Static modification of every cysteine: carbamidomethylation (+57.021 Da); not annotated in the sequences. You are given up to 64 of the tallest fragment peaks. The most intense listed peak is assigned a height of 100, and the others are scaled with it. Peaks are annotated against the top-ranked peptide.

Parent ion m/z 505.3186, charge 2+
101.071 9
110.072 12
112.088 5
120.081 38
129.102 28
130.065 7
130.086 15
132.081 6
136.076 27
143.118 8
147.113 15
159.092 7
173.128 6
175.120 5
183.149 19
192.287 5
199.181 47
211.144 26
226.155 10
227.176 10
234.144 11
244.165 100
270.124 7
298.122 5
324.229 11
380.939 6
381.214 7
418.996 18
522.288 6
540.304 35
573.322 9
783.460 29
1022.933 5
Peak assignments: 147.113 = y1 +K, 244.165 = y2 +P, 573.322 = y5 +LTD, 783.460 = y7 +PL, 227.176 = b2 +II, 324.229 = b3 +P, 129.102 = y1-H2O, 130.086 = y1-NH3, 226.155 = y2-H2O, 199.181 = a2, 183.149 = internal IP-CO, 211.144 = internal IP, 540.304 = internal PLLTD
Ranked matches: {"IIPLLTDPK": 0.99}
Bond coverage: 5 of 8 | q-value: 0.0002 | Protein: Epoxide hydrolase 1 (Ephx1, Q9D379) | Protein positions: 160-168 | Order taken from the database: L5-D7

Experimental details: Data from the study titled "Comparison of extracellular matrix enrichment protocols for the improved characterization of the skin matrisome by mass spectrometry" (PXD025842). Sample: Mus musculus. The sample: material: back skin; extract: enzymatic decellularization (phospholipase A2). The protease used was trypsin. The data come from Q Exactive HF.